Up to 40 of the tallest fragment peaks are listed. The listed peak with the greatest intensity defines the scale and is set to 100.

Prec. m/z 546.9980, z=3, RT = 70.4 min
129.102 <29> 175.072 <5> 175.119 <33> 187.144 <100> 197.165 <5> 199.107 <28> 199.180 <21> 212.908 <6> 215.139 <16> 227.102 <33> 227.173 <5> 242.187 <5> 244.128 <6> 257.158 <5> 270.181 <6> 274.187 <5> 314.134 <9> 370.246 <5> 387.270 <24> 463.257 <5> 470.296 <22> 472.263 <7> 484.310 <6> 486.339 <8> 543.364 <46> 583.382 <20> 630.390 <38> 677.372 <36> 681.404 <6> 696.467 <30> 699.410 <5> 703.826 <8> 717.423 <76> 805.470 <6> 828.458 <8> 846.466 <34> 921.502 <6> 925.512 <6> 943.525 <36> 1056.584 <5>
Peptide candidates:
* ILKEVLPESSGVIVR (confidence 99%)
PTMs: none
Formula: C74H131N19O22
Bonds covered: 12 of 14
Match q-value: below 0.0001
Observed mass: 1637.972 Da
Order not shown by the fragments: K3-E4
Peaks accounted for: internal SS at 175.072, y1 at 175.119, internal PE-CO at 199.107, a2 at 199.180, internal PE at 227.102, b2 at 227.173, internal LK at 242.187, internal SGV at 244.128, y2-NH3 at 257.158, internal GVI at 270.181, y2 at 274.187, internal PES at 314.134, y3-NH3 at 370.246, y3 at 387.270, y9-H2O++ at 463.257, internal LKEV at 470.296, y9++ at 472.263, b4 at 484.310, y4 at 486.339, y5 at 543.364, b5 at 583.382, y6 at 630.390, b6 at 696.467, y7-H2O at 699.410, y7 at 717.423, y8-H2O at 828.458, y8 at 846.466, y9-H2O at 925.512, y9 at 943.525, y10 at 1056.584

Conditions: Organism(s): Microbacterium sp. Digested with trypsin. The peptides were measured on Q Exactive HF.